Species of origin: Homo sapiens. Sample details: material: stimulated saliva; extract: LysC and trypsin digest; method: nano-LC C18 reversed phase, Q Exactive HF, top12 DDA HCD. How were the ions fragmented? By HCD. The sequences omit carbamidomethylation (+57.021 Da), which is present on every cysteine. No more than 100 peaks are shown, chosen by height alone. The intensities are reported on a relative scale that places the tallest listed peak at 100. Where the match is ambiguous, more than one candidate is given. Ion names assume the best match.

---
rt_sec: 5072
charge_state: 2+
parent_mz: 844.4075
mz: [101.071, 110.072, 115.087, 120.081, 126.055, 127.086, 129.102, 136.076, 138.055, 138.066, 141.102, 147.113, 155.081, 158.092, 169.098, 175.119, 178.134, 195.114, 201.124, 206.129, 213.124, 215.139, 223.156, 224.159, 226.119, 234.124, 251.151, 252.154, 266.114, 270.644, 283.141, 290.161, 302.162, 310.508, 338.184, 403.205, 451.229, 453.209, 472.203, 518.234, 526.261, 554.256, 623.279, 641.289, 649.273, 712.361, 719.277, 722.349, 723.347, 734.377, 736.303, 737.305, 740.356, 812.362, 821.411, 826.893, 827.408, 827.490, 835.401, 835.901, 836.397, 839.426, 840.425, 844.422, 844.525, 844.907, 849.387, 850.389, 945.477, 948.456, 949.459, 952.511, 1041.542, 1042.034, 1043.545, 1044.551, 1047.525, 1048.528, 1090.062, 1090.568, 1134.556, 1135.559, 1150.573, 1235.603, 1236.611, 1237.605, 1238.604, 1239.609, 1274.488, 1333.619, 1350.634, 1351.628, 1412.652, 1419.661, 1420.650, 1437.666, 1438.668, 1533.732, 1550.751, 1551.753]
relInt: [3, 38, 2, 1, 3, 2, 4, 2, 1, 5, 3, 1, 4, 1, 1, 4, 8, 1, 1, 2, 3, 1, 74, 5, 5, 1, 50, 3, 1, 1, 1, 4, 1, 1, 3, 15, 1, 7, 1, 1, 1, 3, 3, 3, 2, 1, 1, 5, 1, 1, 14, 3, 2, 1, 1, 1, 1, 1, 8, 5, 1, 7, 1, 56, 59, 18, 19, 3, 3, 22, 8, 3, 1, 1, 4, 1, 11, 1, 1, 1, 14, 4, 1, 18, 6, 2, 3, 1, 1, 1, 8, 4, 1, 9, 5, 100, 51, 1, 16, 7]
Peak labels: y1 +R at 175.12, y3 +NN at 403.21, y4 +D at 518.23, y5 +M at 649.27, y6 +S at 736.30, y7 +L at 849.39, y8 +V at 948.46, y9 +V at 1047.53, y10 +S at 1134.56, y11 +T at 1235.60, y12 +D at 1350.63, y13 +S at 1437.67, y14 +I at 1550.75, b2 +HI at 251.15, b3 +S at 338.18, b4 +D at 453.21, b5 +T at 554.26, b6 +S at 641.29, b7 +V at 740.36, b8 +V at 839.43, b9 +L at 952.51, y1-NH3 at 158.09, y6-NH3 at 719.28, y13-H2O at 1419.66, y14-NH3 at 1533.73, b6-H2O at 623.28, b7-H2O at 722.35, b8-H2O at 821.41, a2 at 223.16, a5 at 526.26, a7 at 712.36, p-H2O^2 at 835.40, int. IS at 201.12, H immonium at 110.07, a2 isotope at 224.16, b2 isotope at 252.15, b7-H2O isotope at 723.35, y6 isotope at 737.31, p-H2O^2 isotope at 835.90, p-H2O^2 2nd isotope at 836.40, b8 isotope at 840.43, y7 isotope at 850.39, y8 isotope at 949.46, y9 isotope at 1048.53, y10 isotope at 1135.56, y11 isotope at 1236.61, y11 2nd isotope at 1237.61, y12 isotope at 1351.63, y13 isotope at 1438.67, y14 isotope at 1551.75
Putative IDs:
1. HISDTSVVLSMDNNR - 99%
Modified residues: none
Chemical formula: C68H114N22O26S
Theoretical neutral mass: 1686.7995 Da
Precursor mass error: +0.5 ppm
Order not fixed by the main ion series: none